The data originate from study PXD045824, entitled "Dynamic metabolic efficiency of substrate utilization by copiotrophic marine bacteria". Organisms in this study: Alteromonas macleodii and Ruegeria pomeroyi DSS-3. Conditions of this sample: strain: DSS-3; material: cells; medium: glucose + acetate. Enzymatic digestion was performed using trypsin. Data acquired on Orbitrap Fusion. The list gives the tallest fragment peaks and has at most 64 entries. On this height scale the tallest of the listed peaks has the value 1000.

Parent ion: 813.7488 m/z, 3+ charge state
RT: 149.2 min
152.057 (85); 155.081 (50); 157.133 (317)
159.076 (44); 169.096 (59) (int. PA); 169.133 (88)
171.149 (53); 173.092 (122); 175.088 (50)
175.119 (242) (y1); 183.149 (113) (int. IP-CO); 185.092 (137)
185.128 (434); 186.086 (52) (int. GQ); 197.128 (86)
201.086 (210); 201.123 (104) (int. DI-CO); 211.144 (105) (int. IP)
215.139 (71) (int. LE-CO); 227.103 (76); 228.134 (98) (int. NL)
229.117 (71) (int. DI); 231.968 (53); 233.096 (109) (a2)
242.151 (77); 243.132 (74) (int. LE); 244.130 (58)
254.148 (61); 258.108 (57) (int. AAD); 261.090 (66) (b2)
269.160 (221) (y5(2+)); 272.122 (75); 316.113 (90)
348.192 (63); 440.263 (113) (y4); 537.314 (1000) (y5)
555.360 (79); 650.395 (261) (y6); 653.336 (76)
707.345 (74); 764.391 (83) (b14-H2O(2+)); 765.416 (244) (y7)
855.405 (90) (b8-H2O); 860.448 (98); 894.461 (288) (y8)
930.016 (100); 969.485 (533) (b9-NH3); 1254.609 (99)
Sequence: EMAADNKILGQFNLEDIPPAPR
ID confidence: 0.90
Next best: none found
Error: -0.7 ppm
Explained intensity: 60%
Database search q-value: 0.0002
From protein: Chaperone protein DnaK (dnaK, Q5LWJ6)
Position in protein: 441-462
Species: Ruegeria pomeroyi
Residues the ladder does not order: E1-M2, A3-L14, P19-P21